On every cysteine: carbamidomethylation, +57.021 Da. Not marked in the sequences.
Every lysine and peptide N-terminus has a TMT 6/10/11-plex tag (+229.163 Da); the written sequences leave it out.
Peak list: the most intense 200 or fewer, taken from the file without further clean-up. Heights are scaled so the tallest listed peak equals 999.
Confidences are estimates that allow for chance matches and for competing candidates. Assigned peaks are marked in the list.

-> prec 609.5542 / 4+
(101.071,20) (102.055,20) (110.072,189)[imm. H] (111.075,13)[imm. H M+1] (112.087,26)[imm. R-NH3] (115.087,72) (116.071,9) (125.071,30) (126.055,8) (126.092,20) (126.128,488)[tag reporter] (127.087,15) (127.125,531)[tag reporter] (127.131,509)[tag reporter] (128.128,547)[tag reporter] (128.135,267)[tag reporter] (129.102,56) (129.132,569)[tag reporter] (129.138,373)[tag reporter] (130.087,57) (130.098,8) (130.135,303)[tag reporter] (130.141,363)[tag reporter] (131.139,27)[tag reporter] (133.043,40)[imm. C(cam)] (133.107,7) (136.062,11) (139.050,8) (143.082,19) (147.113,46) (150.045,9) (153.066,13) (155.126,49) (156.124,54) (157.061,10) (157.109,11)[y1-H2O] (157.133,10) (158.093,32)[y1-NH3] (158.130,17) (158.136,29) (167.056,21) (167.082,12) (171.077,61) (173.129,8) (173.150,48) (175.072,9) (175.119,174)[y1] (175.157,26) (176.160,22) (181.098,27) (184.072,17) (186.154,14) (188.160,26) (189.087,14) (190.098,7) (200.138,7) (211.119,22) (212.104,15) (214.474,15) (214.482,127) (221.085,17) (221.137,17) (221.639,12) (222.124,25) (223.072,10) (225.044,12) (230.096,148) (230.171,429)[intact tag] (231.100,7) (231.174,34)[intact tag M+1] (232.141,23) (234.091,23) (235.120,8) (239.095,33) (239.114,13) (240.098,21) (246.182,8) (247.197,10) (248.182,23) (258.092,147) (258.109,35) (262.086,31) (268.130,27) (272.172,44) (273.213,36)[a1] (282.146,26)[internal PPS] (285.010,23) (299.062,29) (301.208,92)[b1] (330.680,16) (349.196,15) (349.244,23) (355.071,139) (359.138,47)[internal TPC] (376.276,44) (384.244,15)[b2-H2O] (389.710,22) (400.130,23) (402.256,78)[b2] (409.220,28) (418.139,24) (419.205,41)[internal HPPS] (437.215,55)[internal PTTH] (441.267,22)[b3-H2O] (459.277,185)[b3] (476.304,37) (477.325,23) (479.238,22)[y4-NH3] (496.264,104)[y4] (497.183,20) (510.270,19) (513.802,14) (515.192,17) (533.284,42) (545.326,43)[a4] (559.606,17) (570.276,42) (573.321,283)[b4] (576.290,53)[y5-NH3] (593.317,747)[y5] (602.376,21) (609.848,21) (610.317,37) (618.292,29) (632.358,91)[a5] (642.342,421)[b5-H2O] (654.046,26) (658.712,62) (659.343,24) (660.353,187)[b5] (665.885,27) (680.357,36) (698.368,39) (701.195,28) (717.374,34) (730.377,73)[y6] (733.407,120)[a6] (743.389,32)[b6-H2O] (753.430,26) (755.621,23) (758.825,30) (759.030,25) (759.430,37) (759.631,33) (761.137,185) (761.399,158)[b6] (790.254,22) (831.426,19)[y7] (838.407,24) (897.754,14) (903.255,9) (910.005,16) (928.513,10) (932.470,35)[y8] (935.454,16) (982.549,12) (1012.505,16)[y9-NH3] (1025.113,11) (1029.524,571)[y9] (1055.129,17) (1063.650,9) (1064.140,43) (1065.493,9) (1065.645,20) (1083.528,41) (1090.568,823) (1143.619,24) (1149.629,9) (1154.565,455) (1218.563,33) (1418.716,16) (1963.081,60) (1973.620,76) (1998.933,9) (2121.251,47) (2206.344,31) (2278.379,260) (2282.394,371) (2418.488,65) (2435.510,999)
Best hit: ATGNSTPCTSSLPTTHPPSHR
Probability correct: 0.99
Modifications: only the fixed ones | Monoisotopic mass: 2434.1862 Da | Cleavages seen: 13 of 20 | Protein's organism: Homo sapiens | Precursor neutral mass: 2434.188 Da

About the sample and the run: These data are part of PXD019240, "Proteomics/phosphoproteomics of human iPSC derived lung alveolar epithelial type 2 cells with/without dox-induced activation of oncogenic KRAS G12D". The sample material stems from Homo sapiens. Sample conditions: strain: iPSC line with NKX2-1 GFP and SFTPC tdTomato reporters; material: iPSC-derived alveolar epithelial type 2 cells; genotype: doxycycline-inducible KRAS G12D in AAVS1; extract: whole proteome; tmt mix: doxycycline vs vehicle. The peptides result from digestion with trypsin. Measurements were performed with Q Exactive HF-X as the instrument. The peak lists were processed by MaxQuant, which moves fragments of known charge to their 1+ m/z.